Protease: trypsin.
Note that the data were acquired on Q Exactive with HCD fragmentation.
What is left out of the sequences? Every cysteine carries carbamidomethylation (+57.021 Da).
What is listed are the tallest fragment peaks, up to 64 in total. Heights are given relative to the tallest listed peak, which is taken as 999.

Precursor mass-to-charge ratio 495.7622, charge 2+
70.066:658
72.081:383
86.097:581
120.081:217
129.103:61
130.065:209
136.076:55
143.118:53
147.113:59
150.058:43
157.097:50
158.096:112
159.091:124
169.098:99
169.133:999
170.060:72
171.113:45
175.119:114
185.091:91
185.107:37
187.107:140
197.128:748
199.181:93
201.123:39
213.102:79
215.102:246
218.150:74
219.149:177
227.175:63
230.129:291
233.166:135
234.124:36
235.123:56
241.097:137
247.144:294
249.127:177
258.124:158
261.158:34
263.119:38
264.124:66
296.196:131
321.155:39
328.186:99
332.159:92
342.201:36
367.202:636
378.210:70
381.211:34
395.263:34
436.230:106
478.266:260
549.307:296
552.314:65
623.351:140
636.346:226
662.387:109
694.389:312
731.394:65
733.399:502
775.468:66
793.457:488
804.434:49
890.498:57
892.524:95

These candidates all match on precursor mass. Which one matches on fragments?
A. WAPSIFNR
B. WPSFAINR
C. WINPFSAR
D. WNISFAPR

Final answer: A, WAPSIFNR.

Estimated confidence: 0.99
Peak annotations: imm. P 70.066, imm. L/I 86.097, imm. F 120.081, imm. W 159.091, y(1) 175.119, a(2) 230.129, b(2) 258.124, y(6)²⁺ 367.202, y(3) 436.230, y(5) 636.346, y(6) 733.399, y(7) 804.434